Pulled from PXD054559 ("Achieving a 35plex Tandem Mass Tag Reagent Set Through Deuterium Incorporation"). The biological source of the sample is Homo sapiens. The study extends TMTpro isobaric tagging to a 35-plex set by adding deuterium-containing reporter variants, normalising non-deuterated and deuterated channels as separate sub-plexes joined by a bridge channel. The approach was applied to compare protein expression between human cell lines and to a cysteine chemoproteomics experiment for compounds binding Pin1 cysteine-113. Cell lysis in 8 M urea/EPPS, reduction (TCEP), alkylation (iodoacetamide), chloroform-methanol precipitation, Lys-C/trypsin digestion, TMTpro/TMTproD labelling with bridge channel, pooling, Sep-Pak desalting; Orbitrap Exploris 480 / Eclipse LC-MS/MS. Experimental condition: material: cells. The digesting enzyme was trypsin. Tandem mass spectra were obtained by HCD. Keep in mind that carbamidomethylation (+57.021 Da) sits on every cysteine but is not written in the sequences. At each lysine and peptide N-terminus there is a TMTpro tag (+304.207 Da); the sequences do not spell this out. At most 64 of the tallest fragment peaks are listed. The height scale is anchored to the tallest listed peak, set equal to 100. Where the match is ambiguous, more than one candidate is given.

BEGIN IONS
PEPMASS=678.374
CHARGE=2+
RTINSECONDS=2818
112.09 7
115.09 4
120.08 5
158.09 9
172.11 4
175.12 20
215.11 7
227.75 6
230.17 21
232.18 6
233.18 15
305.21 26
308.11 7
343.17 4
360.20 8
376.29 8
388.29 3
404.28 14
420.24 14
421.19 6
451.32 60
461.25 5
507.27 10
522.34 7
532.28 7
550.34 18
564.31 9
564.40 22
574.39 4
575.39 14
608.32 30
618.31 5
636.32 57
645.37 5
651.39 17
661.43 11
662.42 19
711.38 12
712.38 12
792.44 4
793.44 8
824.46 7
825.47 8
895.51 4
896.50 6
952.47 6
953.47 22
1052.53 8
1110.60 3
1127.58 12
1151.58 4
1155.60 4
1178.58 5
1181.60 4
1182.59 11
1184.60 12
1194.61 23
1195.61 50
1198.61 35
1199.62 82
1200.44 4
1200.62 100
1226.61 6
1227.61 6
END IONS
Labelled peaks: 175.12: y1 | 360.20: y4 | 461.25: y5 | 532.28: y6 | 645.37: y7 | 792.44: y8 | 952.47: y9 | 404.28: b1 | 564.31: b2 | 711.38: b3 | 824.46: b4 | 895.51: b5 | 158.09: y1-17 | 215.11: y2-17 | 343.17: y4-17 | 376.29: a1 | 112.09: imm(R-17) | 120.08: imm(F) | 305.21: cleaved tag
Call: VCFLATGAGR
Match probability: 0.90
PTMs: only the fixed ones | Molecular formula: C53[13C]7H99N15[15N]2O16S | Theoretical neutral mass: 1354.7352 Da | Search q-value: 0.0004 | From protein: Centromere protein M (CENPM, Q9NSP4) | Protein positions: 97-106 | Protein's organism: Homo sapiens | Residues whose order the peaks leave open: G7-G9